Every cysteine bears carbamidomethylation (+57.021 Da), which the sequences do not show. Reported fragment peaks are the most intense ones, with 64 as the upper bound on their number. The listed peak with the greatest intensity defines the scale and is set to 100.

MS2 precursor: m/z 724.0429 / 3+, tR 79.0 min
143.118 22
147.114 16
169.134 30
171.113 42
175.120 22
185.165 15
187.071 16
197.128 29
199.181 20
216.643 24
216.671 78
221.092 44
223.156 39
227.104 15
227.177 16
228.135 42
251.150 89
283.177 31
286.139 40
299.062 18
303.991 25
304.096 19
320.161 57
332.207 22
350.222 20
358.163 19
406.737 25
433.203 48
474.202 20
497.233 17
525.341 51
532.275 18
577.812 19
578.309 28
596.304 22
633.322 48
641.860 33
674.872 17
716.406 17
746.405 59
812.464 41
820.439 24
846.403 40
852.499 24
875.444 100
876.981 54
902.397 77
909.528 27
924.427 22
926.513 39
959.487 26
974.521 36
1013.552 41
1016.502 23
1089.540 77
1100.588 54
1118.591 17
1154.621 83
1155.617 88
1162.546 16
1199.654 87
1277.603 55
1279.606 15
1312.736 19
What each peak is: y1 +K (147.114) | y5 (525.341) | y8 +PMV (852.499) | y9 +G (909.528) | y13 2+ (674.872) | b5 (497.233) | b6 +V (596.304) | y18-H2O 2+ (926.513)
Peptide call: DQGPVVPEPVDQGPMVPAPIK [fairly high]
Mods: none
Chemical formula: C97H156N24O30S
Monoisotopic mass: 2169.1140 Da
Intensity explained: 9%
Backbone bonds with an ion: 7 of 20
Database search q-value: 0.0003
Source protein: Microtubule associated protein 6 (MAP6, E1B919)
Location: 743-763
Another precursor seems to contribute: VAGMDVELTVEER (2+), giving b2 (171.113) | y1 (175.120) | b3 (228.135) | y3 (433.203) | b5 (474.202) | y4 (532.275) | y5 (633.322) | y6 (746.405) | y7 (875.444) | y8 (974.521) | y9 (1089.540) | y11 (1277.603)

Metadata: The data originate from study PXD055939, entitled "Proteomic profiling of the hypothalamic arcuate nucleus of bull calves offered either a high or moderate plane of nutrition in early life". This one is from Bos taurus. The sample: material: hypothalamic arcuate nucleus. For digestion, trypsin was used. Fragmentation was carried out by HCD, with Q Exactive HF as the instrument.